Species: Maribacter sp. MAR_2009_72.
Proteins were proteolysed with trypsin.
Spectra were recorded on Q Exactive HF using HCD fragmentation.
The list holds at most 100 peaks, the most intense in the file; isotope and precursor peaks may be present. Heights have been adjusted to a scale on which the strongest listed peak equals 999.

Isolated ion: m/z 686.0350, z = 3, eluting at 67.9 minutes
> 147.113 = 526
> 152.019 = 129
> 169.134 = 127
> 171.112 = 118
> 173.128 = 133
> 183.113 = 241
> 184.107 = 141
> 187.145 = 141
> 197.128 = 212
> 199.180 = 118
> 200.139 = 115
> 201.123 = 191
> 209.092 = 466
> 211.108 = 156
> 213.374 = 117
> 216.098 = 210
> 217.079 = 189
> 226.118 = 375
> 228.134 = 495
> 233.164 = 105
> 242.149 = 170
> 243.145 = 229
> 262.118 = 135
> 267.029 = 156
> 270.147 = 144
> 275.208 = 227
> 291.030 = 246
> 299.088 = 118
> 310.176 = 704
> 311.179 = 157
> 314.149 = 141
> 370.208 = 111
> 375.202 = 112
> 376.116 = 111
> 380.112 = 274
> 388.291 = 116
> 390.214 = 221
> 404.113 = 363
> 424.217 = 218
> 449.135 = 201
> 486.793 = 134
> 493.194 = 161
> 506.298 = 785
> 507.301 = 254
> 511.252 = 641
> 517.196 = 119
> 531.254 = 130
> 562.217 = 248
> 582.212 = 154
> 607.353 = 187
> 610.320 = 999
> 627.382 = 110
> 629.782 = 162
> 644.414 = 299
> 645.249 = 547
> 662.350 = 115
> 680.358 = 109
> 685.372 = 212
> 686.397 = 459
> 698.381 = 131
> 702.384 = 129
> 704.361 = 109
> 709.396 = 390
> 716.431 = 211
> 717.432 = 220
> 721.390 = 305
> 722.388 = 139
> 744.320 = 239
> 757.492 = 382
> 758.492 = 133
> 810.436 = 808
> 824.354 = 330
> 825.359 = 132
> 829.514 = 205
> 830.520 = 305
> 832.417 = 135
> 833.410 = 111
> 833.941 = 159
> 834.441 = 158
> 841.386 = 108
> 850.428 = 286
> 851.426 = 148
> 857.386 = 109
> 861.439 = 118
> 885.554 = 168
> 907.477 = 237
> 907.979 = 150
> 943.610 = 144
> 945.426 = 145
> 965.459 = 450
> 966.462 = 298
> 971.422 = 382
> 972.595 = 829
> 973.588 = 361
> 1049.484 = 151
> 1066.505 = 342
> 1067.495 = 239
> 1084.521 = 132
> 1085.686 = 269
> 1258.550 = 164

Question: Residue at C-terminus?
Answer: That is lysine (K).

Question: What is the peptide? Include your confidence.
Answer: NKFGFDDFLSQIQQIKK
Probability: 99%

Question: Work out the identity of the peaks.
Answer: y(8)+ = 972.60 | y(1)+ = 147.11 | b(8)+ = 971.42 | y(6)+ = 757.49 | b(2)-NH3+ = 226.12 | b(9)-H2O+ = 1066.51 | b(7)+ = 824.35 | y(5)+ = 644.41 | b(9)-NH3+ = 1067.50 | y(15)++ = 907.48 | b(2)+ = 243.15 | y(2)+ = 275.21 | b(3)+ = 390.21 | y(7)+ = 885.55 | y(14)++ = 833.94 | y(14)++ M+1 = 834.44 | y(15)++ M+1 = 907.98 | y(8)++ = 486.79 | y(6)+ M+1 = 758.49 | b(9)+ = 1084.52 | b(7)+ M+1 = 825.36 | y(3)+ = 388.29 | internal QIQ = 370.21 | y(5)-NH3+ = 627.38 | p-NH3+++ = 680.36